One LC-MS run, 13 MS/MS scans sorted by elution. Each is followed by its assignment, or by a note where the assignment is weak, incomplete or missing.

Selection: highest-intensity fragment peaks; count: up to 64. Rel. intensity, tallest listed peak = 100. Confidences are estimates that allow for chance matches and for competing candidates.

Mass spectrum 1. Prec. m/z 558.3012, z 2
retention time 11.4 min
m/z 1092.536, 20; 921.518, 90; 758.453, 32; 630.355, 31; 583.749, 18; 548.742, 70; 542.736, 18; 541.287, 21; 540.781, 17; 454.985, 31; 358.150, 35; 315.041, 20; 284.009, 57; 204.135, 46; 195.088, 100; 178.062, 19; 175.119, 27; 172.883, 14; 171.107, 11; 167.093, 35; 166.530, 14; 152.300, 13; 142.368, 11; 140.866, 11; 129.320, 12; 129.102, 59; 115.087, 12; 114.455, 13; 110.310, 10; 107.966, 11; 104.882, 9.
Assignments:
mz,ion
129.102,y1-H2O+
167.093,a2+
195.088,b2+
204.135,y2+
358.150,b3+
630.355,y6+
758.453,y7+
921.518,y8+
Proposed peptide: GHYKGQQIGK 90%
Backbone bonds with an ion: 4 of 9 | Order not shown by the fragments: G1-H2, G5-I8, G9-K10

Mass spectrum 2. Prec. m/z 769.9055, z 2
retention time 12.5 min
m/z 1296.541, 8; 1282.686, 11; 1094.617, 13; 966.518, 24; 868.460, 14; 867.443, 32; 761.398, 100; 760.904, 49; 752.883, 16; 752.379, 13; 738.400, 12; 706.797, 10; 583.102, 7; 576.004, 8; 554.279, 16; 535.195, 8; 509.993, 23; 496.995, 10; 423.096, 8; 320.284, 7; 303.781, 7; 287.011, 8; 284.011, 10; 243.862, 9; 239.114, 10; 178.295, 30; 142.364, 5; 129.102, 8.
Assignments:
mz,ion
239.114,b2-H2O+
554.279,y4+
738.400,y6+
760.904,parent-H2O++
761.398,parent-NH3++
867.443,y7+
966.518,y8+
1282.686,y11+
Proposed peptide: QQSTKVEALHQNR 99%
Backbone bonds with an ion: 5 of 12 | Organism: Homo sapiens | Order not shown by the fragments: S3-K5, A8-L9, H10-R13

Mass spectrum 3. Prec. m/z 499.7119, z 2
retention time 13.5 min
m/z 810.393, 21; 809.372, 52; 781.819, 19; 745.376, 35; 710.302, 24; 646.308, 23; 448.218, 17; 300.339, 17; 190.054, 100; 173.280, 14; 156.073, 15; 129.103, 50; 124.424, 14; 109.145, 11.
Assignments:
mz,ion
129.103,y1-H2O+
190.054,b1+
646.308,y6-CH4SO+
710.302,y6+
745.376,y7-CH4SO+
809.372,y7+
Proposed peptide: [+42.0106]-M[+15.9949]VGEM[+15.9949]ETK 90%
Backbone bonds with an ion: 2 of 7 | Organism: Homo sapiens | Order not shown by the fragments: G3-K8

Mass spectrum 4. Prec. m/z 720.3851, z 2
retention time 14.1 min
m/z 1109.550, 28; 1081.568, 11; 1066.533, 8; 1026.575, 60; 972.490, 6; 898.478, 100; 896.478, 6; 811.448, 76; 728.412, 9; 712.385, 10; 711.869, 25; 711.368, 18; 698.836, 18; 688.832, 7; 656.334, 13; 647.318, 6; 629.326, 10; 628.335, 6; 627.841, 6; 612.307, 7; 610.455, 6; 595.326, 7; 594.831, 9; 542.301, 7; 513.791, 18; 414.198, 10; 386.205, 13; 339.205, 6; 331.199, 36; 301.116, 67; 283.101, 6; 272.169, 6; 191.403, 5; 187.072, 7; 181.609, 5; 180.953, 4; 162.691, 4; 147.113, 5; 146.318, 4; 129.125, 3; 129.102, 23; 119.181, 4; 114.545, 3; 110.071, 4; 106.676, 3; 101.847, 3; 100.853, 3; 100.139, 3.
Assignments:
mz,ion
187.072,b2+
272.169,y2+
283.101,b3-H2O+
301.116,b3+
386.205,a4+
414.198,b4+
513.791,y10++
542.301,b5+
612.307,b6-NH3+
629.326,b6+
711.869,parent-NH3++
811.448,y8+
898.478,b9+
1026.575,y10+
Proposed peptide: DANIKSPTAQAAPR 99%
Backbone bonds with an ion: 7 of 13 | Order not shown by the fragments: D1-A2, P7-A9, Q10-A12, P13-R14

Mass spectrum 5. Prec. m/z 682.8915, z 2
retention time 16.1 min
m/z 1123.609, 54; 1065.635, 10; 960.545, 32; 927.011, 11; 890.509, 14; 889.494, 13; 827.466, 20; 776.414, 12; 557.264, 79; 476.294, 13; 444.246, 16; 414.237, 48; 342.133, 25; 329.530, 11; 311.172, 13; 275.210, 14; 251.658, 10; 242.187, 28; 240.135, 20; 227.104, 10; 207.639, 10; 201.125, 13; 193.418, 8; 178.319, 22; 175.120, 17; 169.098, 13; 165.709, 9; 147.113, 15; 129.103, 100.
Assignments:
mz,ion
129.103,y1-H2O+
147.113,y1+
242.187,b2+
275.210,y2+
476.294,b4+
776.414,y7+
889.494,y8+
960.545,y9+
1123.609,y10+
Proposed peptide: LKYALTGDEVKK 95%
Backbone bonds with an ion: 6 of 11 | Order not shown by the fragments: L1-K2, T6-V10

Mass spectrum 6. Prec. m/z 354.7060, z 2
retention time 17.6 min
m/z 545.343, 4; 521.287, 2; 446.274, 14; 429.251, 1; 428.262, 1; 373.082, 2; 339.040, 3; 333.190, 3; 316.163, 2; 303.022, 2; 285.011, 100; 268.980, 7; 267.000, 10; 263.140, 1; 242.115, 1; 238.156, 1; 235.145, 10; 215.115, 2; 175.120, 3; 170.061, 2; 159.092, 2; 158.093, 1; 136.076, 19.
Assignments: no assignments
Proposed peptide: unidentified

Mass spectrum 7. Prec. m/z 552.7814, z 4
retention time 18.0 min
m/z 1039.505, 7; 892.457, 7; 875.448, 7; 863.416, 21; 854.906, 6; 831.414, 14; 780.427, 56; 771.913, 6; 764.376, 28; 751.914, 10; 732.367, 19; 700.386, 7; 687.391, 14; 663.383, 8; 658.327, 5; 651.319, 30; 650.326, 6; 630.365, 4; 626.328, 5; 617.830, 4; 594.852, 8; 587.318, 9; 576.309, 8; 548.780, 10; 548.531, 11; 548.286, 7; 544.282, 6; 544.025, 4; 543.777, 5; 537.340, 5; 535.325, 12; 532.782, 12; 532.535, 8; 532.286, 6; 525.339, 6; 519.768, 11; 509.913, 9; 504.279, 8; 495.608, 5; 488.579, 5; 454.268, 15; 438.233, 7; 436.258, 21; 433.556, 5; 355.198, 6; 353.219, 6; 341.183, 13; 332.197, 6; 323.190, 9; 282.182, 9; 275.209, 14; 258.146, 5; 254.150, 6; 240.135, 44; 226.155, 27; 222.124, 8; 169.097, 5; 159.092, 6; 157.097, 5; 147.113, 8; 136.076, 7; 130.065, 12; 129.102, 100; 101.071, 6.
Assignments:
mz,ion
101.071,imm. Q
129.102,y1-H2O+
136.076,imm. Y
147.113,y1+
169.097,b3-H2O++
240.135,b2-H2O+
258.146,b2+
275.209,y2+
332.197,b6-H2O++
355.198,b3+
438.233,b8-H2O++
504.279,y4+
509.913,y12+++
519.768,b9-H2O++
548.286,parent-H2O++++
548.531,parent-NH3++++
548.780,parent-NH3++++ M+1
576.309,b10-H2O++
587.318,y5-CH4SO+
626.328,y10-CH4SO++
650.326,b11-NH3++
651.319,y5+
658.327,y10++
663.383,b6-H2O+
831.414,y14-CH4SO++
854.906,y14-NH3++
863.416,y14++
892.457,y7+
1039.505,y8+
Proposed peptide: EKPKPTPDYLM[+15.9949]QLM[+15.9949]NDKK 99%
Backbone bonds with an ion: 11 of 17 | Organism: Homo sapiens | Order not shown by the fragments: E1-K2, P5-T6, P7-D8, Y9-L10, Q12-L13, N15-D16

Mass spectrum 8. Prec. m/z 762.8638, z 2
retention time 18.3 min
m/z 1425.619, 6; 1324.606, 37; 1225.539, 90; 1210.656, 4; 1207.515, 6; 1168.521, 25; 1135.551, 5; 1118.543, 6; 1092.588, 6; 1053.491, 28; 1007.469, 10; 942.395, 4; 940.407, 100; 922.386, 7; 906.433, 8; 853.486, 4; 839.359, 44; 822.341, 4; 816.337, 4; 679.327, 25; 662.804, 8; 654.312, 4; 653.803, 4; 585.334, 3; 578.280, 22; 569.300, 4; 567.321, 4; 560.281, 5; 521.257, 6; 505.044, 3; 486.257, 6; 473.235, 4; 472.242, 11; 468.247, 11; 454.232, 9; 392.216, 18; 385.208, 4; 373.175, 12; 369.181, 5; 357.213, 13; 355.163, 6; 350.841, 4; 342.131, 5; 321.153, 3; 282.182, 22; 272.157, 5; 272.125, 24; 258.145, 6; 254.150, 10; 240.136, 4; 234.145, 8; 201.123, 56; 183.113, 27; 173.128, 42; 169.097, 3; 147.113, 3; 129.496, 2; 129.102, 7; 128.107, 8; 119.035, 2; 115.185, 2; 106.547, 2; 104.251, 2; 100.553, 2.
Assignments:
mz,ion
129.102,y1-H2O+
147.113,y1+
173.128,a2+
183.113,b2-H2O+
201.123,b2+
234.145,y2+
240.136,int. TVG-H2O
258.145,int. TVG
272.125,int. VGD
282.182,b3-H2O+
357.213,b4+
373.175,int. TVGD
385.208,int. VGDI
392.216,y4+
454.232,b5-H2O+
472.242,b5+
521.257,y5+
567.321,b6-H2O+
578.280,y6+
653.803,y13-H2O++
662.804,y13++
679.327,y7+
839.359,y8+
940.407,y9+
1053.491,y10+
1168.521,y11+
1225.539,y12+
1324.606,y13+
Proposed peptide: VTVGDITC[+57.0215]TGEGTSK 99%
Backbone bonds with an ion: 12 of 14 | Organism: Homo sapiens | Order not shown by the fragments: V1-T2, G12-T13

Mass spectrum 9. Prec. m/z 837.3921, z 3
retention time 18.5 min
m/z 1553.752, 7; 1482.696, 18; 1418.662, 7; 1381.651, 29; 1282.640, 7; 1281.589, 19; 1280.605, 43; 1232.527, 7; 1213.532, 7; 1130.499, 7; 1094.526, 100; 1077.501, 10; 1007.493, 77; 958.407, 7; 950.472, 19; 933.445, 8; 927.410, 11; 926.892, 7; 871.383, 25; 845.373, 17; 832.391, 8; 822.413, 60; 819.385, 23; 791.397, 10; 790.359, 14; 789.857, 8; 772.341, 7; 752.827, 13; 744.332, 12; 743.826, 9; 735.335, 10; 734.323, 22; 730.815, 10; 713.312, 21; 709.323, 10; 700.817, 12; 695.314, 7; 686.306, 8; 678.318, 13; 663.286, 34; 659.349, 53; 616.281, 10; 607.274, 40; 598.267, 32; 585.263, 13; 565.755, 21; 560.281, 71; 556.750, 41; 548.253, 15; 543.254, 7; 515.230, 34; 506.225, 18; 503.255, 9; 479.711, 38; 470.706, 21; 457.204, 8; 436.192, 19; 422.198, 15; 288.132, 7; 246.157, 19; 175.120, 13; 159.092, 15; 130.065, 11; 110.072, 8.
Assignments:
mz,ion
110.072,imm. H
159.092,imm. W
175.120,y1+
246.157,y2+
470.706,b8-NH3++
503.255,y5+
506.225,b9-NH3++
543.254,y6-NH3+
556.750,b10-NH3++
560.281,y6+
607.274,b11-NH3++
659.349,y7+
743.826,b13-NH3++
744.332,b13-NH3++ M+1
772.341,b14-NH3++
822.413,y8+
933.445,y9-NH3+
950.472,y9+
1007.493,y10+
1077.501,y11-NH3+
1094.526,y11+
1213.532,b11-NH3+
1280.605,y12+
1381.651,y13+
1482.696,y14+
Proposed peptide: NNYRNAHSATTWSGQYVGGAEAR 99%
Backbone bonds with an ion: 12 of 22 | Organism: Streptomyces avidinii | Order not shown by the fragments: N1-A9, G19-E21

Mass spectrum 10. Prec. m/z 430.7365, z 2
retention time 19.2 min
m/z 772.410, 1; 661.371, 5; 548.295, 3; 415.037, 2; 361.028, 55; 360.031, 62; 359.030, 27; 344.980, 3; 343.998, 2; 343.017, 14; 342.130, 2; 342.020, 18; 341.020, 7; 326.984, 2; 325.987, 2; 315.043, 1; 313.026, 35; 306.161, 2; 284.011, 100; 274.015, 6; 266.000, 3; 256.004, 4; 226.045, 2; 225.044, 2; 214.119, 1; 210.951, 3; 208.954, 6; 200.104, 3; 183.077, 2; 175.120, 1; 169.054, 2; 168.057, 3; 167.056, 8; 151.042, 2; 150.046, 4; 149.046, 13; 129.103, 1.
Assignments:
mz,ion
175.120,y1+
183.077,b2-NH3+
200.104,b2+
306.161,y2+
548.295,y4+
661.371,y5+
772.410,y6-NH3+
Proposed peptide: AQILEMR 90%
Backbone bonds with an ion: 4 of 6 | Order not shown by the fragments: A1-Q2, L4-E5

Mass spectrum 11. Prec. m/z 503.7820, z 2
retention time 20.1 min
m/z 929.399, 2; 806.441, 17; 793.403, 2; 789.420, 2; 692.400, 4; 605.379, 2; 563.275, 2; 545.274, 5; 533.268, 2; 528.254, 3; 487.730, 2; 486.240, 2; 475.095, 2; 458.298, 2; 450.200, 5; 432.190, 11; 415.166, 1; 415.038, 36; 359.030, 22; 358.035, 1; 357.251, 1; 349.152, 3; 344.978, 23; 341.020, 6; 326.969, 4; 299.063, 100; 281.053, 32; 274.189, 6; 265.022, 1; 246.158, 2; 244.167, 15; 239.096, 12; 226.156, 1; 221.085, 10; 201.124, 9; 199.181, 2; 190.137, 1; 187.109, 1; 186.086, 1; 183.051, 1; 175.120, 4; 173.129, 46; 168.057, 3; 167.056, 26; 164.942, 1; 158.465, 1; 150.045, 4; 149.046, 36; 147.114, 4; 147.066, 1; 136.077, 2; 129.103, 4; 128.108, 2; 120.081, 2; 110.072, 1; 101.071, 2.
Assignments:
mz,ion
120.081,imm. F
129.103,y1-H2O+
147.114,y1+
173.129,a2+
201.124,b2+
226.156,y2-H2O+
244.167,y2+
349.152,int. NSF
357.251,y3+
450.200,int. NSFT
458.298,y4+
692.400,y6+
789.420,y7-NH3+
806.441,y7+
Proposed peptide: TVNSFTIPK 99%
Backbone bonds with an ion: 6 of 8 | Organism: Homo sapiens | Order not shown by the fragments: T1-V2, S4-F5

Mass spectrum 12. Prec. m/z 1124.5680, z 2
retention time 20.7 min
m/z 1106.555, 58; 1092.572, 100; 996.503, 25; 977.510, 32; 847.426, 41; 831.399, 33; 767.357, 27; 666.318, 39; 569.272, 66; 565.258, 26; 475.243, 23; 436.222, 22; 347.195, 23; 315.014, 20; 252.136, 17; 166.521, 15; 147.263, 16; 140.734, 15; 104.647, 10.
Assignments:
mz,ion
347.195,y3+
475.243,y4+
569.272,b5+
666.318,b6+
1092.572,parent-CH4SO++
Proposed peptide: KSTDHPKYSDM[+15.9949]IVAAIQAEK 60%; something unlisted 40%

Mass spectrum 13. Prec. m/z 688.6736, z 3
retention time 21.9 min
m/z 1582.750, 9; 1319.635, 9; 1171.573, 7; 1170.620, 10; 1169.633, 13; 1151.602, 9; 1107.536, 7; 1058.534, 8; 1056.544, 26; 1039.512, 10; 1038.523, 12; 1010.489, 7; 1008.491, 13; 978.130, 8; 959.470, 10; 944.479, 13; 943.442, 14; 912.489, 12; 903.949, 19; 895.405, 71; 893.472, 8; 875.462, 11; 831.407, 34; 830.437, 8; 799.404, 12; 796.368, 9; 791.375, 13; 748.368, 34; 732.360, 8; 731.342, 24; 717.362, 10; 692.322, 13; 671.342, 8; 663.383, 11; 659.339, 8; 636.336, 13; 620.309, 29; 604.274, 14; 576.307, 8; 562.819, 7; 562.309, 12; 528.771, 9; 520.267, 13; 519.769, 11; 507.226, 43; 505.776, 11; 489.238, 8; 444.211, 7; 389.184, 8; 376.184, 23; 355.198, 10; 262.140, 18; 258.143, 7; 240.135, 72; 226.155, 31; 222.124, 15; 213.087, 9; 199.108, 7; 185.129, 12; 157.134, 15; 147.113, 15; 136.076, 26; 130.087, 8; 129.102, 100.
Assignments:
mz,ion
129.102,y1-H2O+
130.087,y1-NH3+
136.076,imm. Y
147.113,y1+
199.108,int. PT
213.087,int. PD
226.155,int. KP
240.135,b2-H2O+
258.143,b2+
262.140,y2+
355.198,b3+
376.184,y3+
389.184,int. LM[+15.9949]Q
489.238,int. PDYL
507.226,y4+
519.769,b9-H2O++
520.267,b9-NH3++
528.771,b9++
576.307,b10-H2O++
620.309,y5+
636.336,int. PKPTPD
663.383,b6-H2O+
692.322,y11++
731.342,y6-NH3+
748.368,y6+
791.375,y13++
831.407,y7-CH4SO+
875.462,b8-H2O+
893.472,b8+
895.405,y7+
903.949,y15++
959.470,b16++
1008.491,y8+
1038.523,b9-H2O+
1039.512,b9-NH3+
1056.544,b9+
1151.602,b10-H2O+
1169.633,b10+
1319.635,y11-CH4SO+
Proposed peptide: EKPKPTPDYLM[+15.9949]QLMNDK 99%
Backbone bonds with an ion: 13 of 16 | Organism: Homo sapiens | Order not shown by the fragments: E1-K2, P5-T6, P7-D8

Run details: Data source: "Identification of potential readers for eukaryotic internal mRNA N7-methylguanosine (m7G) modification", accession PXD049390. Sample species: Homo sapiens. Sample details: strain: HepG2; material: cell lysate; extract: biotinylated RNA probe streptavidin pull-down; fraction: gel band 07. The protein sample was treated with trypsin for digestion. These spectra were measured on Orbitrap Fusion Lumos.